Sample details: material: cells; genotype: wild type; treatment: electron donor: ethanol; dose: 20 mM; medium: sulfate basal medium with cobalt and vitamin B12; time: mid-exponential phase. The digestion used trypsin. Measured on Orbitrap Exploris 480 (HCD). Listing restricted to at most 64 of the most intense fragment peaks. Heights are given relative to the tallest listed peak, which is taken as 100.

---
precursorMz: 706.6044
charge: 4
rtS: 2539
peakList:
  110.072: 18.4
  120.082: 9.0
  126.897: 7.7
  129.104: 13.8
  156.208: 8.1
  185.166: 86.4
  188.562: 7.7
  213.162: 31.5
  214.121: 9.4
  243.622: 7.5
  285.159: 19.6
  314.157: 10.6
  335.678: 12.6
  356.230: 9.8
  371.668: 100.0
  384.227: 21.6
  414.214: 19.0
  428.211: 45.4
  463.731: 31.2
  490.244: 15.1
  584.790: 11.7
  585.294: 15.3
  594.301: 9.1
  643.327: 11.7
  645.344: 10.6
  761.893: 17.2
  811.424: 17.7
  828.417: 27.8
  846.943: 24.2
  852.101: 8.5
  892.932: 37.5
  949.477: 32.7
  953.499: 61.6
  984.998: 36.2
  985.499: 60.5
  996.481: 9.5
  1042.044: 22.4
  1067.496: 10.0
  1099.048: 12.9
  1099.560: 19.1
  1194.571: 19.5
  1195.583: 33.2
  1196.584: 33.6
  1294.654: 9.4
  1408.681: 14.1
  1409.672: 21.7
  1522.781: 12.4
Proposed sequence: RDAFHDIALEIEERALADDYFASR
Reliability: good, 90%
Close rivals: none in contention
Chemical formula: C124H187N35O41; Theoretical neutral mass: 2822.3624 Da; Mass error: +9.2 ppm; Share of listed intensity explained: 46%; Cleavages seen: 8 of 23; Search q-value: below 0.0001; Protein match: Citrate synthase (gltA, A0A4P6HN22); Observed mass: 2822.388 Da; Residues the ladder does not order: R1-F4, I11-D19, Y20-R24
Matched peaks:
* 643.327 = y5
* 828.417 = y14²⁺
* 892.932 = y15²⁺
* 949.477 = y16²⁺
* 984.998 = y17²⁺
* 1099.048 = y19²⁺
* 490.244 = b4
* 314.157 = b5²⁺
* 371.668 = b6²⁺
* 428.211 = b7²⁺
* 463.731 = b8²⁺
* 584.790 = b10²⁺
* 110.072 = H immonium
* 120.082 = F immonium
* 585.294 = b10²⁺ 13C
* 985.499 = y17²⁺ 13C
* 1099.560 = y19²⁺ 13C